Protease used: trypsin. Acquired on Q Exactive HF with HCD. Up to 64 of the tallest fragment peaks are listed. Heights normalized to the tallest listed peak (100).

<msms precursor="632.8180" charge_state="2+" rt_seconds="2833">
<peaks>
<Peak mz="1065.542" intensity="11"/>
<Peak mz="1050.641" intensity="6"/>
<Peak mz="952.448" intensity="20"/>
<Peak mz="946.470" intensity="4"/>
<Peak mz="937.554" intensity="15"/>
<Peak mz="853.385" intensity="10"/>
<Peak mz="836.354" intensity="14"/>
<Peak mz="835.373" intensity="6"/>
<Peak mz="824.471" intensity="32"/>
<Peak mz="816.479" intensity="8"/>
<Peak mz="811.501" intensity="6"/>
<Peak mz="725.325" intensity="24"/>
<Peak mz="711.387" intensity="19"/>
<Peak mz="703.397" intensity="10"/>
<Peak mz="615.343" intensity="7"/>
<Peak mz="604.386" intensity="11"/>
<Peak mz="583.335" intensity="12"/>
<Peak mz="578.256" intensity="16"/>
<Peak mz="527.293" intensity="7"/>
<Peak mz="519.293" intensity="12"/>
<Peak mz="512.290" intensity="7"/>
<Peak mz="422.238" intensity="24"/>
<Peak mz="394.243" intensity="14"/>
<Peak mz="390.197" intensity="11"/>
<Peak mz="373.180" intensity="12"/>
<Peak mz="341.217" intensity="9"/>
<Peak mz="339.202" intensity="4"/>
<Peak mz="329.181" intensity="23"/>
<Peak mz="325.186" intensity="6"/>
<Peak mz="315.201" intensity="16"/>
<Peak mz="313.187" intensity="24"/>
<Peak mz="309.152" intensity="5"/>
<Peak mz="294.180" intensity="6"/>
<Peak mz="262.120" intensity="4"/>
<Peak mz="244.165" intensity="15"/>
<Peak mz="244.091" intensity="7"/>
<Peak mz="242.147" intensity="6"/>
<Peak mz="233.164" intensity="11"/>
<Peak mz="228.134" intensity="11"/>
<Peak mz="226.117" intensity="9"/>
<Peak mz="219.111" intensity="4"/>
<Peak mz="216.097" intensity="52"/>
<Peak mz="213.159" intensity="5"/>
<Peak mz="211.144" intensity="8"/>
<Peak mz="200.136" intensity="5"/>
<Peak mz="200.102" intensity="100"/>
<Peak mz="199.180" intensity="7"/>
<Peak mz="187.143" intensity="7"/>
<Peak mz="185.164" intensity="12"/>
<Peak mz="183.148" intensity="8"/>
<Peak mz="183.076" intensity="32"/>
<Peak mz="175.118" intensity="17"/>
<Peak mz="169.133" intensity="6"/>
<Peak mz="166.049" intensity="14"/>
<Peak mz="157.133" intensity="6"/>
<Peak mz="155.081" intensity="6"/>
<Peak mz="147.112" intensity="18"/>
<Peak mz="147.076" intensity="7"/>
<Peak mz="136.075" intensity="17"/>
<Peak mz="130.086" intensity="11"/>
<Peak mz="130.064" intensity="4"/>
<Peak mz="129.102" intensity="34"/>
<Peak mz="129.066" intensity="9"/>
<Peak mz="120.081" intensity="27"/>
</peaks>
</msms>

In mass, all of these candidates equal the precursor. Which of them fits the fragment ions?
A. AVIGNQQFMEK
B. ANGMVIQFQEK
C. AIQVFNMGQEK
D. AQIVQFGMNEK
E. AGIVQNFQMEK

Answer D: AQIVQFGMNEK. b and y ion matches: 3 for A, 1 for B, 4 for C, 9 for D and 4 for E.

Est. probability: 0.99
Marked peaks: {"120.081": "immonium F", "129.102": "y1-H2O", "130.086": "y1-NH3", "147.112": "y1", "183.076": "b2-NH3", "200.102": "b2", "313.187": "b3", "341.217": "int QIV", "390.197": "y3", "394.243": "b4-H2O", "578.256": "y5", "725.325": "y6", "835.373": "y7-H2O", "836.354": "y7-NH3", "853.385": "y7", "952.448": "y8", "1065.542": "y9"}